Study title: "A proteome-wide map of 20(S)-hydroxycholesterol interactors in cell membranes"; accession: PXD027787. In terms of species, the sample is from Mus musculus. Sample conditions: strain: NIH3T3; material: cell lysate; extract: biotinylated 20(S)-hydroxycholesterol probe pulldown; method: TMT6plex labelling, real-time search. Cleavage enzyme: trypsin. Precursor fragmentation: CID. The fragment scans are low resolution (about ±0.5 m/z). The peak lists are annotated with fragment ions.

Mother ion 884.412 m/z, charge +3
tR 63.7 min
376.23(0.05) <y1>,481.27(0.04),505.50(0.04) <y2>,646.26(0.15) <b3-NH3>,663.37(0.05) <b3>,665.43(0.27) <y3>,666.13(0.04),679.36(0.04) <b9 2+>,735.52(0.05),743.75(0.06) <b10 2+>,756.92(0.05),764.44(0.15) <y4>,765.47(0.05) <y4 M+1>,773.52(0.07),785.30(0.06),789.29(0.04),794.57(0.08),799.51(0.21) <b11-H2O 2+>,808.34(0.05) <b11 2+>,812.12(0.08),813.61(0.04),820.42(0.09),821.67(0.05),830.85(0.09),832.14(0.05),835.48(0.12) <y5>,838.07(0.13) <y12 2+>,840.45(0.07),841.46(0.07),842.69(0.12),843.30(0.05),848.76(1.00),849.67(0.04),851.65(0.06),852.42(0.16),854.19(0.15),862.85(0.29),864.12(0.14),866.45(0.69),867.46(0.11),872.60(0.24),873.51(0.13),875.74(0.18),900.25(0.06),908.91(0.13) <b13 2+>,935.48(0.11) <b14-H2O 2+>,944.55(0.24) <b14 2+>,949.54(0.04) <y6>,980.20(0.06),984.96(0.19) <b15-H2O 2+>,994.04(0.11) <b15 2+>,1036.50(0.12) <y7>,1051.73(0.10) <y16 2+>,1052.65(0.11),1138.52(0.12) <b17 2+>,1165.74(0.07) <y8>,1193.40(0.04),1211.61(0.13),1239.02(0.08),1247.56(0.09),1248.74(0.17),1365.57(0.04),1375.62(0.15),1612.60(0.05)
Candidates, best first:
1) (tmt)-YRNP(ox)SNC(cam)YGEESNAVC(cam)EK(tmt) | 55%
2) something unlisted | 45%